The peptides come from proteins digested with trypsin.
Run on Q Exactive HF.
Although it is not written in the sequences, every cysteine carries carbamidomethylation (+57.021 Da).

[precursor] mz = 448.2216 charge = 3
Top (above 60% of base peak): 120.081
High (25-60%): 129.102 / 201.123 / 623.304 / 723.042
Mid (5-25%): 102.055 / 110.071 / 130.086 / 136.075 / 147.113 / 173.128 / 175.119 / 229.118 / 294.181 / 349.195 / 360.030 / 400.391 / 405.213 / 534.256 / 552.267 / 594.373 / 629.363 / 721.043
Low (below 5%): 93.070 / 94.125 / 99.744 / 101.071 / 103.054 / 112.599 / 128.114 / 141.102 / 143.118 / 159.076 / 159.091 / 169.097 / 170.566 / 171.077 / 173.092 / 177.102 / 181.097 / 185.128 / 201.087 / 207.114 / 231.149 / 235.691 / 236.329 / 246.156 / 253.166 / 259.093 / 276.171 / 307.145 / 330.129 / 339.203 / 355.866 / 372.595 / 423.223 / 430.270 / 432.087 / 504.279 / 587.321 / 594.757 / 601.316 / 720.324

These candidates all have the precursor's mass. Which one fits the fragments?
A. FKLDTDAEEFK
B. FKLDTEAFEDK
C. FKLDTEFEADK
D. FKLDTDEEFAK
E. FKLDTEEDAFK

The answer is A, FKLDTDAEEFK. Matches among the b and y ions: 7 for A, 4 for B, 4 for C, 5 for D and 5 for E.

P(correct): 0.99
Peak labels: y1 = 147.113 | y2 = 294.181 | y3 = 423.223 | y4 = 552.267 | y5 = 623.304 | b2 = 276.171 | b4 = 504.279 | y1-H2O = 129.102 | y1-NH3 = 130.086 | y3-H2O = 405.213 | y4-H2O = 534.256 | y6-H2O = 720.324 | b5-H2O = 587.321 | AE-CO internal = 173.092 | AE internal = 201.087 | LD-CO internal = 201.123 | LD internal = 229.118 | EE internal = 259.093 | AEE internal = 330.129 | E immonium = 102.055 | F immonium = 120.081